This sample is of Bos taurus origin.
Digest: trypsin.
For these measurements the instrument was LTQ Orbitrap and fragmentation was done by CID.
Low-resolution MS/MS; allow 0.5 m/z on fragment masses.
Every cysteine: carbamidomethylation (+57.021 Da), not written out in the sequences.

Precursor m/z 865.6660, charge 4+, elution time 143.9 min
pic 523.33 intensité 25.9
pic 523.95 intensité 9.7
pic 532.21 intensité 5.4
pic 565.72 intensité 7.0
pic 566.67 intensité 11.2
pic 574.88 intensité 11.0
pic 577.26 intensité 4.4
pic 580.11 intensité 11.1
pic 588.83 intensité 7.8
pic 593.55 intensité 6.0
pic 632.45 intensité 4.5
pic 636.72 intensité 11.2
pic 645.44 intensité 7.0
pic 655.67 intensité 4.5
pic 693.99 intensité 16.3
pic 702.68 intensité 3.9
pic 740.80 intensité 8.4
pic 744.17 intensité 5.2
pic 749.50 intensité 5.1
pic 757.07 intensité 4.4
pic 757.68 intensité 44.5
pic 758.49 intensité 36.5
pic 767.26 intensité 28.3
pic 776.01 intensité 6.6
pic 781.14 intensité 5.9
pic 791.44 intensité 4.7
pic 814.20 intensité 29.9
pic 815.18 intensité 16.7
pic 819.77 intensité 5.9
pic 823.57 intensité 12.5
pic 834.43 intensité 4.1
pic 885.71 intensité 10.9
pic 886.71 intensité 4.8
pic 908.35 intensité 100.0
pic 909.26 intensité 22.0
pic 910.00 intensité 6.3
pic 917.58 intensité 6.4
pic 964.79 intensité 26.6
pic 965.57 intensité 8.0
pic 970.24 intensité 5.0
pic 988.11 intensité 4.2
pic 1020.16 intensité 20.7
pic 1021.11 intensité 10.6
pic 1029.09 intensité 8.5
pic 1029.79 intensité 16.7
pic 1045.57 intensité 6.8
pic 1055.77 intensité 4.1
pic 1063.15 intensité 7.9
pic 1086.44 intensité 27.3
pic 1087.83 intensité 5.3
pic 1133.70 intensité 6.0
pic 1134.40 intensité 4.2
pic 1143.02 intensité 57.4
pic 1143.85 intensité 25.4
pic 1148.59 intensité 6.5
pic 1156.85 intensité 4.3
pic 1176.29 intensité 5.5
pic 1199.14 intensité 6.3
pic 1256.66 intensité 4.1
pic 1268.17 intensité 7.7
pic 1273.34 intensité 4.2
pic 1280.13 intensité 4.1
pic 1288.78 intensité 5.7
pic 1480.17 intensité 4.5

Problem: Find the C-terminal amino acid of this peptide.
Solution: Arginine, R.

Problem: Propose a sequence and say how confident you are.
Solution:
  EGSSHNWQHIIDQIGMFCYTGLKPEQVER | 0.99

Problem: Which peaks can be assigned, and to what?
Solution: [(908.35, "y15++ or b8-H2O+"), (1143.02, "y19++"), (757.68, "y6+"), (814.20, "y13++ or b14-H2O++"), (767.26, "b13++"), (964.79, "y16++"), (823.57, "b14++"), (885.71, "y7+"), (588.83, "b10++"), (645.44, "b11++"), (917.58, "b16++"), (1199.14, "y20++"), (532.21, "b9++"), (886.71, "y7+ iso1"), (1055.77, "y9+")]